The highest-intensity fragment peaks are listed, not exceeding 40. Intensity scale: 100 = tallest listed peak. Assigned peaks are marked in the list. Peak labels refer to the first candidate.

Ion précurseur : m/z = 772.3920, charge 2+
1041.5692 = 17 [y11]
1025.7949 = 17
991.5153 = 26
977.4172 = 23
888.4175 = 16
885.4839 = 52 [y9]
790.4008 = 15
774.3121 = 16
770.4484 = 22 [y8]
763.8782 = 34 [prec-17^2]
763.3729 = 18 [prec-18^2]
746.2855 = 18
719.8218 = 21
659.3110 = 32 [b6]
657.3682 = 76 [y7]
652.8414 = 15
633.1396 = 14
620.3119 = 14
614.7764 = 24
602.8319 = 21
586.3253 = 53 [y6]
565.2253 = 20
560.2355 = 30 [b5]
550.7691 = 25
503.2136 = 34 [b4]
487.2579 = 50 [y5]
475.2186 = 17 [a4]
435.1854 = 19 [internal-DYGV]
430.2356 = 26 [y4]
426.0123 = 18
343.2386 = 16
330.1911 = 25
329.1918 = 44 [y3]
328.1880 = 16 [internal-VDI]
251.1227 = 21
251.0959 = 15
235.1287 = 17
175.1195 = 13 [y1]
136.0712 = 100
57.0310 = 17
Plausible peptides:
#1 [Gln->pyro-Glu]-QLDYGVDIAVGTPGR (prob. 99%)
PTMs: cyclisation to pyroglutamate on the N-terminus
Precursor mass error: +1.1 ppm
Share of listed intensity explained: 52%
Protein match: DEAD-box ATP-dependent RNA helicase 53 (L484_017721, W9T057)
Position in protein: 220-234
Observed mass: 1542.769 Da
Residues the ladder does not order: Q1-Y4, P13-G14

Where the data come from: Sample organism: Morus alba. Digestion of the proteins employed trypsin. These are CID spectra acquired on 6550 iFunnel Q-TOF LC/MS.